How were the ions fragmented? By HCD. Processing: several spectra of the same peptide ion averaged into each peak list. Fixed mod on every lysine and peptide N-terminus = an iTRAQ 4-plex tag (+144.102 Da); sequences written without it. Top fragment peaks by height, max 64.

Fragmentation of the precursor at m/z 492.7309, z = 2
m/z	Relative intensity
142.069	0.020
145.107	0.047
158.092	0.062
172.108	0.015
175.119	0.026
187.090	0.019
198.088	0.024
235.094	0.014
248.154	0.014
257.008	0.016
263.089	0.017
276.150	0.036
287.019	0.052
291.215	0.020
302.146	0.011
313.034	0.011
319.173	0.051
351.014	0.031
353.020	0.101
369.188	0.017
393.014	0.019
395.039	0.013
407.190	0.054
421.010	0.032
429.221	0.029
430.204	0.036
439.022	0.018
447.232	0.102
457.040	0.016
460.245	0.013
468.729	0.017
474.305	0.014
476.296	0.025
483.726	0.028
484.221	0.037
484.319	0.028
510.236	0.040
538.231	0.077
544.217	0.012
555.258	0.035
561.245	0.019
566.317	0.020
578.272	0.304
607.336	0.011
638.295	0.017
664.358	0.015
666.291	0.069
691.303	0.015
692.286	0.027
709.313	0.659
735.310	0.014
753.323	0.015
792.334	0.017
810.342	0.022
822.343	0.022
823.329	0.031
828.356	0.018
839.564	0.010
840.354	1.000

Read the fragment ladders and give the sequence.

Precursor at m/z 492.7309 and 2+, hence neutral mass 983.447 Da.

y series, C-terminal residue first, counted from water plus a proton (19.018):
y1 175.119: +156.101 = R
y3 319.173: +144.054 = a gap (could be G + S, in either order)
y4 447.232: +128.059 = Q
y5 578.272: +131.040 = M
y6 709.313: +131.041 = M
Difference between MH+ and the last y ion: 275.14 = M with the terminal +144.10

Stepping through the b ions from the N-terminus, beginning from a proton (1.007):
b1 276.150: +275.143 = M with the terminal +144.10
b2 407.190: +131.040 = M
b3 538.231: +131.041 = M
b4 666.291: +128.060 = Q
b5 753.323: +87.032 = S
b6 810.342: +57.019 = G
Remainder from the last b ion to MH+ minus water: 156.10 = R

Peptide matched to the spectrum: MMMQSGR, computed mass 983.447 Da.

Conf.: very strong
Assignments: y6 709.313; y5 578.272; y4 447.232; b3 538.231; b4 666.291; y1-NH3 158.092; b2 407.190; y3 319.173; cleaved tag 145.107; a3 510.236; precursor-NH3++ 484.221; b1 276.150; y4-NH3 430.204; y4-H2O 429.221; precursor-H2O++ 483.726; y6-NH3 692.286; y1 175.119; b6 810.342; y5-NH3 561.245; b6-H2O 792.334; a4 638.295; internal-MM 263.089; y6-H2O 691.303; b5 753.323; internal-MM-CO 235.094; b5-H2O 735.310; a1 248.154; y3-NH3 302.146